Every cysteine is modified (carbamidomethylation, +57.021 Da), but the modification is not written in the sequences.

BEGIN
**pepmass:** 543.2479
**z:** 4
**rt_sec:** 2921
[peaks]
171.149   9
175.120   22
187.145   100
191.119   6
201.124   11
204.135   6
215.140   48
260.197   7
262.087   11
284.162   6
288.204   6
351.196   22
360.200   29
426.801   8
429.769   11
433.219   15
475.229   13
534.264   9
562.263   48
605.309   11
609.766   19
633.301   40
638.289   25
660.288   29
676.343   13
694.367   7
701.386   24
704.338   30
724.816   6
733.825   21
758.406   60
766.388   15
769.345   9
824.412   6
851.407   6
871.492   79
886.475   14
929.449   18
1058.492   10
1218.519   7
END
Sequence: RFEEAAFTCEYKYDGQR (99%)
Mods: only the fixed ones; Theoretical neutral mass: 2168.9586 Da; Precursor error: +1.8 ppm; Matched intensity: 47%; Source protein: DNA ligase 1 (LIG1, P18858); Residues: 557-573; Measured neutral mass: 2168.962 Da; Order taken from the database: R1-E3, G15-Q16
Peak identities: 175.120 y1 | 262.087 int(TC) | 360.200 y3 | 433.219 b3 | 475.229 y4 | 562.263 b4 | 605.309 a5 | 609.766 y9^2 | 633.301 b5 | 638.289 y5 | 660.288 y10^2 | 676.343 a6 | 704.338 b6 | 724.816 y11-H2O^2 | 733.825 y11^2 | 766.388 y6 | 769.345 y12^2 | 851.407 b7 | 929.449 y7 | 1058.492 y8 | 1218.519 y9

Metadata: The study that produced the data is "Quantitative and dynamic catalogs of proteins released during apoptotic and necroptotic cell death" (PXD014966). This sample is of Homo sapiens origin. Sample details: time: 3 h; method: label-free. Digest: trypsin. Fragmented by HCD.